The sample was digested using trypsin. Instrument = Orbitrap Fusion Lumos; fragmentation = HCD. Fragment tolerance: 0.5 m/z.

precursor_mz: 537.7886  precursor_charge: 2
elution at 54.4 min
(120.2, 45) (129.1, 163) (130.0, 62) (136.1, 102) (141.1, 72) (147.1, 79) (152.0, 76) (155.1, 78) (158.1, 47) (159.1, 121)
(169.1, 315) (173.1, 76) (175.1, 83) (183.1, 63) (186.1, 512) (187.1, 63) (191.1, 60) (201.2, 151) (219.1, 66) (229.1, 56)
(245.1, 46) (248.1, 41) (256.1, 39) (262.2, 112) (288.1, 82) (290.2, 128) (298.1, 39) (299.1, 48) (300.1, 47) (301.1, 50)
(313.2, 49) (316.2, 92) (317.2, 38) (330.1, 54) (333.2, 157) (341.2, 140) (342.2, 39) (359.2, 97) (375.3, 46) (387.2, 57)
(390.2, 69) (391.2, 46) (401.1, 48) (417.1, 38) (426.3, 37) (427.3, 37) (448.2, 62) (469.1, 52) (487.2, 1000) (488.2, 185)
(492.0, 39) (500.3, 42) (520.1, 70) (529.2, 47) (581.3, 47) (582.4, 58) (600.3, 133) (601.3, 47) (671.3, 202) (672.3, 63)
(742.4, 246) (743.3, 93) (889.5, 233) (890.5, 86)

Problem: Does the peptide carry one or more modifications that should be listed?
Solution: No modifications to list.

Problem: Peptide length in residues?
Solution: Residues: 10.

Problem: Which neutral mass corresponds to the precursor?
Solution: M = (m/z − 1.00728) × 2 = 1073.563 Da.

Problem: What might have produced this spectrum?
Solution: GQFAALPGWK (confidence 99%)

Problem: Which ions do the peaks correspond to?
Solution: y1 +K (147.1), y3 +GW (390.2), y4 +P (487.2), y5 +L (600.3), y6 +A (671.3), y8 +FA (889.5), b2 +GQ (186.1), y1-H2O (129.1), b2-NH3 (169.1), b4-NH3 (387.2), a2 (158.1), y2-NH3 or b3-NH3 (316.2), b3 or y2 (333.2), y7 or b8 (742.4), immonium F (120.2), immonium W (159.1), y4 iso1 (488.2), y5 iso1 (601.3), y6 iso1 (672.3), y8 iso1 (890.5)